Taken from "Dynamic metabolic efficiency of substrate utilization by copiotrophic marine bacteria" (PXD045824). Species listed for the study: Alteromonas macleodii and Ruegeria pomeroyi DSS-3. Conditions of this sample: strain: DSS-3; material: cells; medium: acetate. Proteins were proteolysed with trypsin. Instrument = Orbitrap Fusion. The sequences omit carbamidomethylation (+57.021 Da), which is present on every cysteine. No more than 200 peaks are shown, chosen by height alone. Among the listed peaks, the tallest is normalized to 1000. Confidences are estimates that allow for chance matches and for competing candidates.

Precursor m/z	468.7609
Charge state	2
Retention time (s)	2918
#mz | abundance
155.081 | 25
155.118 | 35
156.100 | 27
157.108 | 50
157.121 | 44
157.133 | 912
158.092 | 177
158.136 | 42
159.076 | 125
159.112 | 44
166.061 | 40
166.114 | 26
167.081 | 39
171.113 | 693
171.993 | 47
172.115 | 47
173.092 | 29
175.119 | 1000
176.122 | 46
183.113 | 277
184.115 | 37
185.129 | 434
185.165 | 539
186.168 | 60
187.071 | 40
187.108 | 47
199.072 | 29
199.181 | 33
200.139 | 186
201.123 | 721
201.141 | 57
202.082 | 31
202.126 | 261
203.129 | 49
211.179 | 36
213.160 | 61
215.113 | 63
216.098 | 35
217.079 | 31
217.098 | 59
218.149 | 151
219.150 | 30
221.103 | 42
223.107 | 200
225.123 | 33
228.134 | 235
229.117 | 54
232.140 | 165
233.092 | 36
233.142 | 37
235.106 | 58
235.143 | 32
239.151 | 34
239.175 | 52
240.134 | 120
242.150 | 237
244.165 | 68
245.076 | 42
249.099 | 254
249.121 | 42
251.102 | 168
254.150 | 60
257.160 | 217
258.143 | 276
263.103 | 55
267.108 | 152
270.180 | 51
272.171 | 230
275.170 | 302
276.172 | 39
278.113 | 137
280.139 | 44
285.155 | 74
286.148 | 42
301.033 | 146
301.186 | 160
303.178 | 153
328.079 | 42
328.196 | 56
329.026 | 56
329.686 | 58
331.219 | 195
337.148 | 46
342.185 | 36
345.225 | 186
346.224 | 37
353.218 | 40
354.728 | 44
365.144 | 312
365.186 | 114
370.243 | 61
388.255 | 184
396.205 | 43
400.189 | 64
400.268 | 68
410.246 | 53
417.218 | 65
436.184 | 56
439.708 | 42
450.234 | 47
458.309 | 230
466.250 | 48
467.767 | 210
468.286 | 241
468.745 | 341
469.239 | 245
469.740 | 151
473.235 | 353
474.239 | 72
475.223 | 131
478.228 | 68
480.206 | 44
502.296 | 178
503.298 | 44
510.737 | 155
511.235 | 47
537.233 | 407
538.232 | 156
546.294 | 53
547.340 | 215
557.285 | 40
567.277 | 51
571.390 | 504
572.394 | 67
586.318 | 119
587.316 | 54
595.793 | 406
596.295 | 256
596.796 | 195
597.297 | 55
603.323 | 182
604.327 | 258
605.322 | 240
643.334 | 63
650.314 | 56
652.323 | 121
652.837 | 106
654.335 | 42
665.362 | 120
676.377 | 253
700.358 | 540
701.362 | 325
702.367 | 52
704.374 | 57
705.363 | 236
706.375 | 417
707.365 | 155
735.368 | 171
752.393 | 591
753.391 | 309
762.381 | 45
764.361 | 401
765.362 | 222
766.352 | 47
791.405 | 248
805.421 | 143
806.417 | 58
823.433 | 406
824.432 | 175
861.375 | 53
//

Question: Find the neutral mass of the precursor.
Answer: It is 935.507 Da, since (m/z − 1.00728) × 2 gives that value.

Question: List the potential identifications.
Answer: {"LASYNIQK": "99%"}

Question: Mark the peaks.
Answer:
157.13 → a2
752.39 → y6
185.13 → b2
823.43 → y7
365.14 → internal-SYN
753.39 → y6 isotope
275.17 → y2
258.14 → y2-NH3
257.16 → y2-H2O
388.26 → y3
502.30 → y4
824.43 → y7 isotope
735.37 → y6-NH3
805.42 → y7-H2O
665.36 → y5
244.17 → a3
478.23 → internal-SYNI
417.22 → b4-H2O
370.24 → y3-H2O
254.15 → b3-H2O
436.18 → internal-ASYN
503.30 → y4 isotope
158.14 → a2 isotope
276.17 → y2 isotope

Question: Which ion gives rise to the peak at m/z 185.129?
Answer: m/z 185.129, ion b2, the first 2 residues (LA), charge 1+.

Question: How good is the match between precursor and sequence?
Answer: From the calculated m/z, 468.7611, an error of -0.4 ppm follows.

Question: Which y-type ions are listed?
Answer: y2, y3, y4, y5, y6 and y7.